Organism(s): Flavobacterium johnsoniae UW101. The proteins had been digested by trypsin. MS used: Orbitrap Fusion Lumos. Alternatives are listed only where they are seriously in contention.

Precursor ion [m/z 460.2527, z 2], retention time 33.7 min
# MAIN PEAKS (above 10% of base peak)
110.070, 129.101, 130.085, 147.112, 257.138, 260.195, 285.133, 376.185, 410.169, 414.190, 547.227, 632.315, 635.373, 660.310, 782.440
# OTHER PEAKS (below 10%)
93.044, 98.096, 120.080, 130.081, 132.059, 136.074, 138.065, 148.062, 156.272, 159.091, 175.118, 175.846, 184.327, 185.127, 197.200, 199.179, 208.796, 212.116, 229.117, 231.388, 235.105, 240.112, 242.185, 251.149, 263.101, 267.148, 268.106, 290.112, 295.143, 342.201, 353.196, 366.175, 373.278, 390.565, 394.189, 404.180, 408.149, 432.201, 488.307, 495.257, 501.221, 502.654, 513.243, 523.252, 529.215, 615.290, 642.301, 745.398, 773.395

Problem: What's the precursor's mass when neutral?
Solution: With 1.00728 as the proton mass, (m/z − 1.00728) × 2 = 918.491 Da.

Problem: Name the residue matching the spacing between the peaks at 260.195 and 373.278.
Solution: Measured gap 113.083 versus residue mass 113.084: a match to leucine or isoleucine (L/I).

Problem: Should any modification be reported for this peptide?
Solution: Negative.

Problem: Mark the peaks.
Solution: 147.112 [y1+ +K]; 260.195 [y2+ +I]; 373.278 [y3+ +L]; 488.307 [y4+ +D]; 635.373 [y5+ +F]; 782.440 [y6+ +F]; 285.133 [b2+ +HF]; 432.201 [b3+ +F]; 547.227 [b4+ +D]; 660.310 [b5+ +L]; 773.395 [b6+ +I]; 129.101 [y1-H2O+]; 130.085 [y1-NH3+]; 242.185 [y2-H2O+]; 414.190 [b3-H2O+]; 529.215 [b4-H2O+]; 642.301 [b5-H2O+]; 257.138 [a2+]; 632.315 [a5+]; 745.398 [a6+]; 229.117 [int(DL)]; 235.105 [int(FD-CO)]; 263.101 [int(FD)]; 267.148 [int(FF-CO)]; 295.143 [int(FF)]; 342.201 [int(DLI)]; 376.185 [int(FDL)]; 410.169 [int(FFD)]; 523.252 [int(FFDL)]; 110.070 [immonium H]; 120.080 [immonium F]

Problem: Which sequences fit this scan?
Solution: HFFDLIK (99%)

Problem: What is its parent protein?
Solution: Sodium/hydrogen exchanger (Fjoh_0433, A5FMV3), residues 58 to 64.

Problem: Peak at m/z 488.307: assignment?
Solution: Peak at m/z 488.307, assigned y4+: the last 4 residues (DLIK), charge 1+.

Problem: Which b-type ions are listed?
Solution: b2, b3, b4, b5 and b6.